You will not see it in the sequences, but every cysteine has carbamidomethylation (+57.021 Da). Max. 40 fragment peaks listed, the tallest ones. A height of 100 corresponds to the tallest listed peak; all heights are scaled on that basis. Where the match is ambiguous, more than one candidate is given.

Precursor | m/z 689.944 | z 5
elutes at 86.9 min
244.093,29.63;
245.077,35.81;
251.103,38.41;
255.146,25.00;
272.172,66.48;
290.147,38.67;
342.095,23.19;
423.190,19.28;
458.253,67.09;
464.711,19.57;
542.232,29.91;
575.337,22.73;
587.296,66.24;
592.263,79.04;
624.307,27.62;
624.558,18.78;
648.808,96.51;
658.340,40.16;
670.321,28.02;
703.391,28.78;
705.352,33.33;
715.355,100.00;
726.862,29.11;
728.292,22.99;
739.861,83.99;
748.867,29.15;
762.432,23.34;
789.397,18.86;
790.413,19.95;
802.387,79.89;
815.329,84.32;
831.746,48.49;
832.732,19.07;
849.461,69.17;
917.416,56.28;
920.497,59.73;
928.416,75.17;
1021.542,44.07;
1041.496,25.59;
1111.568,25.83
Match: YSPLHNIQPPSENRPEYPATLILSADHDDR (90%)
Intensity explained: 24%; Cleavages seen: 8 of 29; Measured neutral mass: 3444.684 Da; Stretches of unproven order: Y1-S2, P3-Q8, P9-L21, A25-D26, H27-D28, D29-R30
Peak identities:
- y(2), 290.147
- y(4), 542.232
- y(6), 728.292
- y(7), 815.329
- y(8), 928.416
- y(8)^2, 464.711
- y(9), 1041.496
- y(22)^3, 831.746
- b(2), 251.103
- PLHNIQ internal, 703.391
Probable co-eluting peptide: AEVYSHVHMELISVDQDSGAEWPR, charge 4, m/z 689.57; its peaks: y(2) 272.172, y(3) 458.253, y(4) 587.296, y(6) 715.355, y(7) 802.387, y(8) 917.416

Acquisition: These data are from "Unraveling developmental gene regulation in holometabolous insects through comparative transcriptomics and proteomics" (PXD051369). Biological source: Bombyx mori. Experimental condition: material: whole animal; time: pupa, day 3 post-pupation; stage: pupa. Proteolytic enzyme: trypsin. MS2 spectra: HCD, acquired on Orbitrap Exploris 480.